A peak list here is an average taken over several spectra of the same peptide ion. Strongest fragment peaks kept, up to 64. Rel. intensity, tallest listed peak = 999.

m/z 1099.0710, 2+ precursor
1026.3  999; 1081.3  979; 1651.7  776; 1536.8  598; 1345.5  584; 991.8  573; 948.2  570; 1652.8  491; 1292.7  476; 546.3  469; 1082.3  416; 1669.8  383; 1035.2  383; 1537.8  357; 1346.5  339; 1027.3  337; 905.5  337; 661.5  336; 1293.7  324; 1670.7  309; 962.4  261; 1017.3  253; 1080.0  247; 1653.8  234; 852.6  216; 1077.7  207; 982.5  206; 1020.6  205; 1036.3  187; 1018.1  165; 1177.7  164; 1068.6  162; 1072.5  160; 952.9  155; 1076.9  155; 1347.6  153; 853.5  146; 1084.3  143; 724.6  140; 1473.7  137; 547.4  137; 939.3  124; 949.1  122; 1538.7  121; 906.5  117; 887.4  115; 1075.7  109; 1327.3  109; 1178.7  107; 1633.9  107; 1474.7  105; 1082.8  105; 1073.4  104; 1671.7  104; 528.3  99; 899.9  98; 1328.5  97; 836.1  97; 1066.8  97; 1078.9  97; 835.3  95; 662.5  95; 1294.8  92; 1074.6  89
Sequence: SKSPKPVKPVEDEDDTGLQK (99%)
Modified residues: none; Cleavages seen: 10 of 19
Fragment annotation: b5 528.3, y5 546.3, y5 iso1 547.4, y6 661.5, y6 iso1 662.5, b7 724.6, y15++ or b8-NH3 835.3, b8 852.6, b8 iso1 853.5, y8-H2O 887.4, y8 905.5, y8 iso1 906.5, y17++ 948.2, y18++ 991.8, y9 or a10 1020.6, b19++ 1026.3, b11 1177.7, b11 iso1 1178.7, b12 1292.7, b12 iso1 1293.7, y12 1345.5, y12 iso1 1346.5, y13 1473.7, y13 iso1 1474.7, b14 1536.8, b14 iso1 1537.8, b15-H2O 1633.9, b15 1651.7, b15 iso1 1652.8, y15 1669.8, y15 iso1 1670.7

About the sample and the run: Taxonomy: Rattus norvegicus. MS/MS fragmentation: CID. Low-resolution MS/MS; allow 0.5 m/z on fragment masses.